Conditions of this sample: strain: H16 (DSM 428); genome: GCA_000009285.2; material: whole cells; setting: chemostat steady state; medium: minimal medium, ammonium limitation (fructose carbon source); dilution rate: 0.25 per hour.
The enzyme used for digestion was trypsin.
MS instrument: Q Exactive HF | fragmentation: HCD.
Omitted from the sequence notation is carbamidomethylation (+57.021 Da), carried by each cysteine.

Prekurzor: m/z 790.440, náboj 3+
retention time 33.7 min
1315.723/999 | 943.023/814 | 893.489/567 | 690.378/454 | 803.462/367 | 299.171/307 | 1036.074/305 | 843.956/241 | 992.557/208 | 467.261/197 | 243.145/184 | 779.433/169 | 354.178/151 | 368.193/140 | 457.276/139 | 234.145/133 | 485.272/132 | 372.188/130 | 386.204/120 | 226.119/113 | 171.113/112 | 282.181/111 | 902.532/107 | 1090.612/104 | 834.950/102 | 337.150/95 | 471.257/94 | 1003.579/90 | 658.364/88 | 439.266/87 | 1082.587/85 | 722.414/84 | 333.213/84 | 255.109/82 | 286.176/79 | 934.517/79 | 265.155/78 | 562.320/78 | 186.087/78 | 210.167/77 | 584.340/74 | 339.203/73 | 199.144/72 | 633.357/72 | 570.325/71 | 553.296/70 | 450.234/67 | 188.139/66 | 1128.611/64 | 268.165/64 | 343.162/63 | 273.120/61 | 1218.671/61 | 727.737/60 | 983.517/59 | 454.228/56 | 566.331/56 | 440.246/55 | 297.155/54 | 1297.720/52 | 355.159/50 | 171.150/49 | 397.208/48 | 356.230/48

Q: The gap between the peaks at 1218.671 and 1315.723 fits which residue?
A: Between the peaks lies a gap of 97.052, matching proline (P), for which the residue mass is 97.053.

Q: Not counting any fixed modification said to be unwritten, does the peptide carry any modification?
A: Negative.

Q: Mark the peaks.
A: 234.145 -> y2 | 333.213 -> y3 | 562.320 -> y5 | 633.357 -> y6 | 690.378 -> y7 | 803.462 -> y8 | 902.532 -> y9 | 1003.579 -> y10 | 1090.612 -> y11 | 1218.671 -> y13 | 1315.723 -> y14 | 658.364 -> y14²⁺ | 722.414 -> y15²⁺ | 779.433 -> y16²⁺ | 843.956 -> y17²⁺ | 893.489 -> y18²⁺ | 943.023 -> y19²⁺ | 992.557 -> y20²⁺ | 1036.074 -> y21²⁺ | 1128.611 -> y23²⁺ | 171.113 -> b2 | 299.171 -> b3 | 386.204 -> b4 | 485.272 -> b5 | 584.340 -> b6 | 1297.720 -> y14-H2O | 834.950 -> y17-H2O²⁺ | 934.517 -> y19-NH3²⁺ | 368.193 -> b4-H2O | 467.261 -> b5-H2O | 566.331 -> b6-H2O | 457.276 -> a5 | 171.150 -> VV-CO internal | 186.087 -> GQ internal | 199.144 -> VV internal | 226.119 -> PGA internal | 243.145 -> NK internal | 255.109 -> GQS-H2O internal | 268.165 -> SVV-H2O internal | 273.120 -> GQS internal | 286.176 -> SVV internal | 343.162 -> VEN internal | 354.178 -> ENK-H2O internal | 372.188 -> ENK internal | 471.257 -> VENK internal

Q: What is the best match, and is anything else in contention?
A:
- LGQSVVVENKPGASTVIGATQVSK	0.99